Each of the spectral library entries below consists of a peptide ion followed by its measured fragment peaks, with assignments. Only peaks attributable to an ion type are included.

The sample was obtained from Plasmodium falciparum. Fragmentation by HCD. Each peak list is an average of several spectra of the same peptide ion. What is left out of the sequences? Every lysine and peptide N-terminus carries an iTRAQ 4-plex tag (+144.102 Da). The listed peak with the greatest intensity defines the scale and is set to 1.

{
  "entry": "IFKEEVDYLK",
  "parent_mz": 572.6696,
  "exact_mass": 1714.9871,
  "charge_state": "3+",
  "masses": [136.076, 145.109, 291.215, 403.755, 404.299, 405.258, 468.276, 566.669, 567.000, 567.364, 575.323, 664.376, 682.392, 729.907, 781.456],
  "heights": [0.157, 0.257, 1.000, 0.109, 0.408, 0.123, 0.393, 0.067, 0.105, 0.614, 0.531, 0.079, 0.225, 0.139, 0.081],
  "ion": ["Imm-Y", "tag ion", "y1", "b4 2+", "y2", "b2", "b5 2+", "parent-H2O 3+", "parent-NH3 3+", "y3", "b7 2+", "y4-H2O", "y4", "y9 2+", "y5"]
}
Reliability: confident